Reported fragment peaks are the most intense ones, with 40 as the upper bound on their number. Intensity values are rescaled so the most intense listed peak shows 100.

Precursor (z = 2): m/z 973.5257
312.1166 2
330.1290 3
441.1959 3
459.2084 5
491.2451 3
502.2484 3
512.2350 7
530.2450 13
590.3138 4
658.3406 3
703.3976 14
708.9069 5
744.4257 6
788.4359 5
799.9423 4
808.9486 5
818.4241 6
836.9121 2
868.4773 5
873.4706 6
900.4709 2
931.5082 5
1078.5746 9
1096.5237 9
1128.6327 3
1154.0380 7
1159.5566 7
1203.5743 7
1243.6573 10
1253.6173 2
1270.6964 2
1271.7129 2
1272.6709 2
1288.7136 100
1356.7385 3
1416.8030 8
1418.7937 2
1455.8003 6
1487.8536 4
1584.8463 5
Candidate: SLEEAKPIFLDIVQ[+0.9840]QSK (prob. 90%); alternatively SLEEAKPIFLDIVQQ[+0.9840]SK (prob. 5%)
Positional isomers that this scan does not fully resolve.
Modified residues: deamidation on Q14
Calculated mass: 1945.0408 Da
Cleavages seen: 13 of 16
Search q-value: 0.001
Measured neutral mass: 1945.037 Da
Order not shown by the fragments: S1-L2, P7-I8, Q15-S16
Labelled peaks under the best match:
- 312.1166: internal EEA-H2O
- 330.1290: internal EEA
- 441.1959: b4-H2O
- 459.2084: b4
- 491.2451: y4
- 502.2484: a5
- 512.2350: b5-H2O
- 530.2450: b5
- 590.3138: y5
- 658.3406: b6
- 703.3976: y6
- 708.9069: y12^2
- 744.4257: y13^2
- 799.9423: y14-H2O^2
- 808.9486: y14^2
- 818.4241: y7
- 868.4773: b8
- 873.4706: y15^2
- 900.4709: b16^2
- 931.5082: y8
- 1078.5746: y9
- 1128.6327: b10
- 1243.6573: b11
- 1270.6964: y11-H2O
- 1288.7136: y11
- 1356.7385: b12
- 1416.8030: y12
- 1455.8003: b13
- 1487.8536: y13
- 1584.8463: b14

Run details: Proteins were cut into peptides with trypsin. Instrument: LTQ Orbitrap Velos; fragmentation: CID.